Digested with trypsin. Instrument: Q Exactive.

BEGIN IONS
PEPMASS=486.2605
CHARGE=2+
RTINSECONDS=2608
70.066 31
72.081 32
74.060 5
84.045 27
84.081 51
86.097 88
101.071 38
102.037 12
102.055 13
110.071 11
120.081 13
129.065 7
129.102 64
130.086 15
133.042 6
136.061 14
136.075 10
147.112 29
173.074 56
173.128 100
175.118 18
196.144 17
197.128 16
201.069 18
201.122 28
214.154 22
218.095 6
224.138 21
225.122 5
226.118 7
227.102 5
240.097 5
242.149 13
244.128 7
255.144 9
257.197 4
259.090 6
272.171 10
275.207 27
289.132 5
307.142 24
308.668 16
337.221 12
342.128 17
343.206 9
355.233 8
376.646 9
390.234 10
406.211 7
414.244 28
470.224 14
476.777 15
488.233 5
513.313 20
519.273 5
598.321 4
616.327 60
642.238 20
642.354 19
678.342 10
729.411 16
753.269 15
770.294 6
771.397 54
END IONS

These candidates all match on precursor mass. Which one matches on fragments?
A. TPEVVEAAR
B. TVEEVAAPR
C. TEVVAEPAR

Answer: B

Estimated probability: 0.99
Ion assignments: 70.066 (imm. P), 72.081 (imm. V), 74.060 (a1), 84.045 (imm. E-H2O), 102.055 (imm. E), 173.128 (a2), 175.118 (y1), 201.122 (b2), 255.144 (y2-NH3), 272.171 (y2), 343.206 (y3), 414.244 (y4), 513.313 (y5), 642.354 (y6), 771.397 (y7)
Likely co-fragmented peptide: QLLPEDKK [z=2] - 147.112 (y1), 242.149 (b2), 275.207 (y2), 355.233 (b3), 390.234 (y3), 519.273 (y4), 616.327 (y5), 729.411 (y6)